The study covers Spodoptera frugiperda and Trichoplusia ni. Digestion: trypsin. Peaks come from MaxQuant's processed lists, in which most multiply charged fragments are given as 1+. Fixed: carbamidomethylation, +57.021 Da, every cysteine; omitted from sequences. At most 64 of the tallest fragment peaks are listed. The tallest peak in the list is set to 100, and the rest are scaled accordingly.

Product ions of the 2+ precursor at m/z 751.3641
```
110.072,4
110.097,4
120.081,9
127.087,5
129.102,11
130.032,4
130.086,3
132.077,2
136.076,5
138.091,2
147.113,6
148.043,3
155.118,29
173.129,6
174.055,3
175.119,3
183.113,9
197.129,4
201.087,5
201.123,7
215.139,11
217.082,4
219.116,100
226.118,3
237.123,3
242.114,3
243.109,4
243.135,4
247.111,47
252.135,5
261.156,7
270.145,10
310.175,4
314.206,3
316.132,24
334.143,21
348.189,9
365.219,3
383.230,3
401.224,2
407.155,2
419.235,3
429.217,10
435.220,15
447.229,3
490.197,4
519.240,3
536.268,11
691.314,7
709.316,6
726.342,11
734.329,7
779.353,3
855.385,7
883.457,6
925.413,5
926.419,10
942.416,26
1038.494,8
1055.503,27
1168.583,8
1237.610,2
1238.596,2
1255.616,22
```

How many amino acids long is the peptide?
Its length is 13 residues.

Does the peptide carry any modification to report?
Affirmative: oxidation on M1 and oxidation to kynurenine on W8.

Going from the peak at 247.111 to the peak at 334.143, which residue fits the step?
Measured gap 87.032 versus residue mass 87.032: a match to serine (S).

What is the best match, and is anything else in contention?
M(ox)VSILSEW(kyn)TSSNK 90%

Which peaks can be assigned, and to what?
ion	m/z
y(1)-H2O	129.102
y(1)-NH3	130.086
y(1)	147.113
internal SI-CO	173.129
b(2)-CH4SO	183.113
internal SI	201.123
internal SE	217.082
a(2)	219.116
b(2)	247.111
y(2)	261.156
b(3)-CH4SO	270.145
internal SIL	314.206
b(3)-H2O	316.132
b(3)	334.143
y(3)	348.189
b(4)-CH4SO	383.230
internal SEW(kyn)	407.155
a(4)	419.235
b(4)-H2O	429.217
y(4)	435.220
b(4)	447.229
y(5)-NH3	519.240
y(5)	536.268
y(6)-NH3	709.316
y(6)	726.342
y(7)	855.385
y(8)	942.416
y(9)	1055.503
y(10)	1168.583
y(11)-H2O	1237.610
y(11)-NH3	1238.596
y(11)	1255.616